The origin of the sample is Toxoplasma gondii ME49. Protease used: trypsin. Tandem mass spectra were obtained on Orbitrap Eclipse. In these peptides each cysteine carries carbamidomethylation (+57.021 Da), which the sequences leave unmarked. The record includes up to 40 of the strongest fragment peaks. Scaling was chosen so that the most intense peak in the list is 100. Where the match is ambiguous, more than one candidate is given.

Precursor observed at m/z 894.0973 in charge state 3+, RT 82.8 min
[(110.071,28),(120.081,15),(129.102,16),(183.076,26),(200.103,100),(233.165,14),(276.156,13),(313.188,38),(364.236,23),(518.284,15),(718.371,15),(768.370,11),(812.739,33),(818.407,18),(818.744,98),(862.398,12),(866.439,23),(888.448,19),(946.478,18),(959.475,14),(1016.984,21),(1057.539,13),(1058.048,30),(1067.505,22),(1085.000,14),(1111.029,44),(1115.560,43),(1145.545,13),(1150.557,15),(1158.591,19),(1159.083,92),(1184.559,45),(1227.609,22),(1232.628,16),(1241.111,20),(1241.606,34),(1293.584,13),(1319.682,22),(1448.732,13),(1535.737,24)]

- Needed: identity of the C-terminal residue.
  Residue: lysine (K).

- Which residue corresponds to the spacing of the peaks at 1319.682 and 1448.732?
  Here the gap is 129.050, a match for glutamate (E) with its residue mass of 129.043.

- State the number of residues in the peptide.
  25 residues in total.

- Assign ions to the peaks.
  m/z 276.156: y2
m/z 518.284: y4
m/z 718.371: y6
m/z 946.478: y8
m/z 1232.628: y11
m/z 1319.682: y12
m/z 1448.732: y13
m/z 1535.737: y14
m/z 768.370: y14^2
m/z 866.439: y16^2
m/z 959.475: y18^2
m/z 1016.984: y19^2
m/z 1067.505: y20^2
m/z 1111.029: y21^2
m/z 1184.559: y22^2
m/z 1241.111: y23^2
m/z 200.103: b2
m/z 313.188: b3
m/z 1145.545: b11
m/z 129.102: y1-H2O
m/z 1057.539: y9-NH3
m/z 183.076: b2-NH3
m/z 120.081: Imm-F
m/z 1241.606: y23^2 isotope

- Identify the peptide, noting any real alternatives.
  {"AQLFSTDEGPVSESASKLDAELEEK": 0.99}

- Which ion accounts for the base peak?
  At m/z 200.103: b2, corresponding to the first 2 residues (AQ), charge 1+.